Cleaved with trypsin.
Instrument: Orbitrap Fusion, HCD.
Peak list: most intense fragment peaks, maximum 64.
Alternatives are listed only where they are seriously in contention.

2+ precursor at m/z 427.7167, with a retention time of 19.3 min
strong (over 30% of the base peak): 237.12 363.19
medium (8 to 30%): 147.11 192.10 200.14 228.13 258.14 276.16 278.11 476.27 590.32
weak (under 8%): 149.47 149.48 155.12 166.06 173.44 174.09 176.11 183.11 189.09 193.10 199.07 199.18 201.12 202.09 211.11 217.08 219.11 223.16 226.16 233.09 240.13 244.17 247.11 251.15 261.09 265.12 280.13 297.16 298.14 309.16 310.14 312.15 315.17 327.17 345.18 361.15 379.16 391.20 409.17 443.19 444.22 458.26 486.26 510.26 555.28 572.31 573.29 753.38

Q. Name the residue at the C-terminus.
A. Lysine [K].

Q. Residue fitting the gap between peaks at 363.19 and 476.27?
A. The observed gap, 113.08, agrees with the residue mass of leucine or isoleucine (L/I), 113.08.

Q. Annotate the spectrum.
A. {"147.11": "y1 +K", "276.16": "y2 +E", "363.19": "y3 +S", "476.27": "y4 +I", "590.32": "y5 +N", "753.38": "y6 +Y", "265.12": "b2 +TY", "379.16": "b3 +N", "258.14": "y2-H2O", "345.18": "y3-H2O", "458.26": "y4-H2O", "573.29": "y5-NH3", "247.11": "b2-H2O", "361.15": "b3-H2O", "237.12": "a2", "183.11": "int. IS-H2O", "189.09": "int. SE-CO", "199.07": "int. SE-H2O", "200.14": "int. NI-CO", "201.12": "int. IS", "217.08": "int. SE", "228.13": "int. NI", "278.11": "int. YN", "297.16": "int. NIS-H2O", "315.17": "int. NIS", "391.20": "int. YNI"}

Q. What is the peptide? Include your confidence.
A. TYNISEK
Chance of being right: 99%

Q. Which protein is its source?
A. DNA gyrase subunit A (gyrA, Q18C90), residues 737 to 743.

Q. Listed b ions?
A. b2 and b3.

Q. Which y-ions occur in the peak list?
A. y1, y2, y3, y4, y5 and y6.